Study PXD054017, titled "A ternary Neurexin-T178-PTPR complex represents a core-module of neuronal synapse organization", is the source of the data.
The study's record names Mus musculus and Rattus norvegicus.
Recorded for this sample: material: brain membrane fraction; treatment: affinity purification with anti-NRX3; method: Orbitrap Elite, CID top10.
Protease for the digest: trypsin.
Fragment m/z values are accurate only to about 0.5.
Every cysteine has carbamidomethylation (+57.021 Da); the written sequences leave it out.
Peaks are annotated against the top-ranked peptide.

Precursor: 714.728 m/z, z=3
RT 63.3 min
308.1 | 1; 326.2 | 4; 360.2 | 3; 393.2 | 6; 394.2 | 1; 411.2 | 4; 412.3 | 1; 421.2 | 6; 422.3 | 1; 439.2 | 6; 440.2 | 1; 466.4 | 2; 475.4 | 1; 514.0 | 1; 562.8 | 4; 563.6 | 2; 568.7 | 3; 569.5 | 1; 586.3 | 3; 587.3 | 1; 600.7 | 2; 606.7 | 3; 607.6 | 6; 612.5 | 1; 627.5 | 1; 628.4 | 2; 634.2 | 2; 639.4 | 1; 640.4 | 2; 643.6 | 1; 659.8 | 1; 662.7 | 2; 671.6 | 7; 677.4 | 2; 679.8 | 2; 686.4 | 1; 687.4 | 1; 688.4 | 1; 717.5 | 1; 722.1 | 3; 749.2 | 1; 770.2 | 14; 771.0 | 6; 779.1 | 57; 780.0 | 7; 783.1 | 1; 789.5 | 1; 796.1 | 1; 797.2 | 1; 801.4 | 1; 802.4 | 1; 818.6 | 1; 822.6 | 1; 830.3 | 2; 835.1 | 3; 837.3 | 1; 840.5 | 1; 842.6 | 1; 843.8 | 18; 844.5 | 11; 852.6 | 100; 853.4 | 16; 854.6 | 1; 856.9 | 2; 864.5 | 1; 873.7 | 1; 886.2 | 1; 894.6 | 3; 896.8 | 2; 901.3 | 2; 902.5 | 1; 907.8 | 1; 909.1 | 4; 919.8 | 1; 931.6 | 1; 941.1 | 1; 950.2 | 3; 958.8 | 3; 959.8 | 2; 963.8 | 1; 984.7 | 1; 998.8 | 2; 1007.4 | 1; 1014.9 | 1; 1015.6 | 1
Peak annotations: 852.6 = y16(2+), 779.1 = y15(2+), 843.8 = y16-18(2+) or y16-17(2+), 770.2 = y15-18(2+) or b15(2+), 671.6 = y13(2+), 439.2 = b4, 421.2 = b4-18, 607.6 = y12(2+), 909.1 = y17(2+), 326.2 = b3, 722.1 = y14(2+), 360.2 = y3, 422.3 = b4-18 iso1, 440.2 = b4 iso1
Best hit: (-17.03)-QLTIFNTQAQIAIGGKDKGR, 0.99
Modified residues: cyclisation to pyroglutamate on the N-terminus; Chemical formula: C94H156N28O29; Calculated monoisotopic mass: 2141.1593 Da; Matched intensity: 60%; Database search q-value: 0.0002; Neutral mass: 2141.162 Da; Order not shown by the fragments: Q1-T3, A9-D17, K18-R20